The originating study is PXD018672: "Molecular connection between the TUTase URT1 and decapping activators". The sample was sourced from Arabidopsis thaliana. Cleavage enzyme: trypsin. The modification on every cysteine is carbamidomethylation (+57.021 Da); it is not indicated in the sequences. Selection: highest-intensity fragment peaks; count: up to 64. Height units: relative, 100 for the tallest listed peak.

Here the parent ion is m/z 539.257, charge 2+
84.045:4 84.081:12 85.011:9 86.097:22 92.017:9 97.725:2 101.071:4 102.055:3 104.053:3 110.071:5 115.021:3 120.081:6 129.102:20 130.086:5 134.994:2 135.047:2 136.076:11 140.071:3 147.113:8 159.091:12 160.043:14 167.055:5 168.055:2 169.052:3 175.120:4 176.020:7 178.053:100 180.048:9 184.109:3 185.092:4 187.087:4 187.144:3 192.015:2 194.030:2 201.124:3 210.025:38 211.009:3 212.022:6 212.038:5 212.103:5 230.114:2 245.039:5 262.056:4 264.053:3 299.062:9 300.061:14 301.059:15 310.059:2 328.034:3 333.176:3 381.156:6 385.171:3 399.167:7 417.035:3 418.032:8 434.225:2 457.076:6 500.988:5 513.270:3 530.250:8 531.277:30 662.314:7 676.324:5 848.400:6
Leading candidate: QTWMPTGEK
Est. probability: 0.99
Chemical formula: C47H72N12O15S; Calculated mass: 1076.4961 Da; Residues the ladder does not order: Q1-T2, G7-E8
Peak annotations:
147.113	y1
333.176	y3
434.225	y4
531.277	y5
662.314	y6
848.400	y7
230.114	b2
129.102	y1-H2O
130.086	y1-NH3
513.270	y5-H2O
212.103	b2-H2O
399.167	b3-NH3
101.071	a1
530.250	prec-H2O^2
385.171	int(PTGE)
84.045	imm(E-H2O)
84.081	imm(K-NH3)
102.055	imm(E)
104.053	imm(M)
159.091	imm(W)